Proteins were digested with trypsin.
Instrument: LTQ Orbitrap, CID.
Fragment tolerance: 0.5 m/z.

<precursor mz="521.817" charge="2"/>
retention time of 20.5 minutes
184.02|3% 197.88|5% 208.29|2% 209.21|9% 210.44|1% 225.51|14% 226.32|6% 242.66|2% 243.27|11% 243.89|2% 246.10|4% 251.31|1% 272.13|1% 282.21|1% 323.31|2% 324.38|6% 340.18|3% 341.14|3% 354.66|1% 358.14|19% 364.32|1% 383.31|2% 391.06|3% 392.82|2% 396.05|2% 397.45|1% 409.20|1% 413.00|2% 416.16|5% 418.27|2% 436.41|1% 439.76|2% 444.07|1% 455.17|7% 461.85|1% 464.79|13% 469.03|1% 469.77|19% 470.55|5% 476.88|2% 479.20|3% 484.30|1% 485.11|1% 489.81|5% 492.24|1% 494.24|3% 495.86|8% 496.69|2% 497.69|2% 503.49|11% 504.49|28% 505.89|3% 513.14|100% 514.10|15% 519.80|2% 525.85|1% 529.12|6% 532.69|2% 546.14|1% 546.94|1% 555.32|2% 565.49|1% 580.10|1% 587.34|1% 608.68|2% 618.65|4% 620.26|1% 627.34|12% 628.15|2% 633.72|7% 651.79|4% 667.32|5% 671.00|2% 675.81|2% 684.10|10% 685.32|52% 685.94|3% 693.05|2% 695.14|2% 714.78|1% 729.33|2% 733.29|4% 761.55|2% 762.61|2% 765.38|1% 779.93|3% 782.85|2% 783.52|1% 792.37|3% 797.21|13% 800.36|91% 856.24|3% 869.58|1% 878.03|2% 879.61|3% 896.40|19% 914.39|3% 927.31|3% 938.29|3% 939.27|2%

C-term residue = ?
Lysine (K).

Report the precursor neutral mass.
Evaluating 2 × (m/z − 1.00728) gives 1041.619 Da.

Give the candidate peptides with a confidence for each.
NKDGVIGIVK (prob. 99%)

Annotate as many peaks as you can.
243.27: b2
246.10: y2
340.18: b3-H2O
358.14: b3
416.16: y4
464.79: y9++
529.12: y5
627.34: b6
628.15: b6 isotope
684.10: b7
685.32: y7
797.21: b8
800.36: y8
896.40: b9

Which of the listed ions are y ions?
y2, y4, y5, y7, y8 and y9.

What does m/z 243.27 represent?
The signal at m/z 243.27 is annotated b2: the first 2 residues (NK), charge 1+.

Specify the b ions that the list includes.
b2, b3, b6, b7, b8 and b9.

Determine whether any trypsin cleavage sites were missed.
The enzyme failed to cut after K2, giving a count of 1.